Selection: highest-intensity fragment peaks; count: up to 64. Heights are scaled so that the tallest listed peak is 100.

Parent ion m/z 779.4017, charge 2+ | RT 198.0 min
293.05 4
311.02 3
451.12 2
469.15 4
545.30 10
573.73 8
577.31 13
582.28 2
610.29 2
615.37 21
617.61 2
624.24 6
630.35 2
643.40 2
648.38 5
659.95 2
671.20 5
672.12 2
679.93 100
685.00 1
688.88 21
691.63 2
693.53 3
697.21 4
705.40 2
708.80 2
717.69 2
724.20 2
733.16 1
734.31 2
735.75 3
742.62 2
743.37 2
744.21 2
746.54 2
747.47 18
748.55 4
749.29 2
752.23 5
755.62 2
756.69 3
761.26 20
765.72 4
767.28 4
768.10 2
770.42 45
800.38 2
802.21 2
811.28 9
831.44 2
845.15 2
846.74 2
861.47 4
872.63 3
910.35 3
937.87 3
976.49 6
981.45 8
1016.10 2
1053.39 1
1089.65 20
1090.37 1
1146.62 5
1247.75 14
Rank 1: (+229.16)-YAIAVNDLGTEY - 0.99
Chemical formula: C68[13C]4H109N14[15N]O23 | Monoisotopic mass: 1556.7925 Da | Matched intensity: 39% | Backbone bonds with an ion: 8 of 11 | Protein match: Glutaminase kidney isoform, mitochondrial (Gls, P13264) | Residues: 298-309 | Measured neutral mass: 1556.789 Da
Peak assignments: 293.05 -> y2-H2O | 311.02 -> y2 | 469.15 -> y4 | 577.31 -> b3 | 582.28 -> y5 | 630.35 -> b4-H2O | 648.38 -> b4 | 697.21 -> y6 | 747.47 -> b5 | 748.55 -> b5 13C | 770.42 -> p-H2O(2+) | 811.28 -> y7 | 861.47 -> b6 | 910.35 -> y8 | 976.49 -> b7 | 981.45 -> y9 | 1089.65 -> b8 | 1146.62 -> b9 | 1247.75 -> b10

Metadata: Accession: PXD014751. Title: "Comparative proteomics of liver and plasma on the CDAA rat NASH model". The biological material was derived from Rattus norvegicus. Liver homogenised, or plasma depleted of six abundant proteins; SDS denaturation, TCEP/iodoacetamide, acetone precipitation, trypsin/LysC digest, TMT labelling, high-pH reversed-phase fractionation into 8 fractions; nanoLC C18 75 cm, Orbitrap Fusion Lumos SPS-MS3. Sample conditions: strain: Han Wistar (RjHan:WI); time: 12 weeks on diet; diet: CDAA and CSAA animals mixed in one TMT plex. Peptides were produced with trypsin as the protease. These are CID spectra acquired on Orbitrap Fusion Lumos. Fragment m/z values are accurate only to about 0.5.